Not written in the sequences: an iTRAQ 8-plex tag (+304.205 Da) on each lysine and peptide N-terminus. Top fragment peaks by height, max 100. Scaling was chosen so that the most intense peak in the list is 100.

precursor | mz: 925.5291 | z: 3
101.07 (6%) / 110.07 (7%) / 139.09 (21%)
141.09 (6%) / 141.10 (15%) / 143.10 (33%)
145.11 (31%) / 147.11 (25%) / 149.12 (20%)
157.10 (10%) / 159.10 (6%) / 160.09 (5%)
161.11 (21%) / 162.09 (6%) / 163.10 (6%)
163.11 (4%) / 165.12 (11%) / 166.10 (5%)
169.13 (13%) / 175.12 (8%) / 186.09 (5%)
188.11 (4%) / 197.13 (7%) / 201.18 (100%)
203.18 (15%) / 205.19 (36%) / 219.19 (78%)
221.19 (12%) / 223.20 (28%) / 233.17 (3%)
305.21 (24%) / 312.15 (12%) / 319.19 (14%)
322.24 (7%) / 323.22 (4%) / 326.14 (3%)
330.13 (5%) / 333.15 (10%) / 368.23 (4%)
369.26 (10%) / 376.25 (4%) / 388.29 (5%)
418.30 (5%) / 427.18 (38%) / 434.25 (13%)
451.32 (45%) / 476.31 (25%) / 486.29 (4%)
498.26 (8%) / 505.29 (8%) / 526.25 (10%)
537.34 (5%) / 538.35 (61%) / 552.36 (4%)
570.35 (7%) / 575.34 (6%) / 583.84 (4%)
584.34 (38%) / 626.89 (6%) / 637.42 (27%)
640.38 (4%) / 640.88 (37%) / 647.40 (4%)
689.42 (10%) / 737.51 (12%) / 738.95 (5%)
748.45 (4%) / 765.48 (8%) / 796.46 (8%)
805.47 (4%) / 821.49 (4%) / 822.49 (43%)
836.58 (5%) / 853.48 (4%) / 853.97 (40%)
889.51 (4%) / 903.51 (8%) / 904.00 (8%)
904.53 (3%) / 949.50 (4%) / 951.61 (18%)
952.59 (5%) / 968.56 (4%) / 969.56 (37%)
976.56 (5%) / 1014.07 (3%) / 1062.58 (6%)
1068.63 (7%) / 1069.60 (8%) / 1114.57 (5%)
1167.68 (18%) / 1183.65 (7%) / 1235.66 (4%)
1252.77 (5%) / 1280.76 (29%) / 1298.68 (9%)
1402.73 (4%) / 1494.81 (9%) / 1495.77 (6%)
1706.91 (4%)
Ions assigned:
- 538.35: y2
- 451.32: y1
- 822.49: y5
- 853.97: b10 2+
- 427.18: int. PVDD
- 584.34: b5 2+
- 640.88: b6 2+
- 969.56: y6
- 1280.76: b6
- 637.42: y3
- 476.31: b3 2+
- 305.21: cleaved tag
- 951.61: b3
- 1167.68: b5
- 312.15: int. PVD
- 737.51: b1
- 369.26: b1 2+
- 689.42: b7 2+
- 526.25: int. PVDDV
- 333.15: int. FGQ
- 1494.81: y11
- 1298.68: y9
- 765.48: y4
- 903.51: b11 2+
- 796.46: b9 2+
- 1183.65: y8
- 1068.63: y7
- 101.07: immonium Q
- 575.34: b5-H2O 2+
- 330.13: int. VDD
- 1252.77: a6
- 836.58: b2
- 738.95: b8 2+
- 748.45: y4-NH3
- 805.47: y5-NH3
Hits:
#1 KVDSELPVDDVFGQVSK [almost certain]
Mods: only the fixed ones | Calculated mass: 2773.5630 Da | Cleavages seen: 15 of 16 | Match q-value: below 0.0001 | Source protein: Adenylate kinase isoenzyme 1 (AK1, A0A3Q1HW42) | Residues: 172-188 | Organism: Acanthochromis polyacanthus | Neutral mass: 2773.565 Da | Stretches of unproven order: S4-E5

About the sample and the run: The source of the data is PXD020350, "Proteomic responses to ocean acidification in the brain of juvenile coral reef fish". Origin (species): Acanthochromis polyacanthus. Recorded for this sample: material: whole brain; time: juvenile, 5 weeks old; extract: protein, tryptic peptides, SCX fractionated; mixed channels: control and elevated CO2 (short-term, long-term, inter-generational) for sensitive and tolerant parental phenotypes. Digestion of the proteins employed trypsin. Instrument: Q Exactive HF.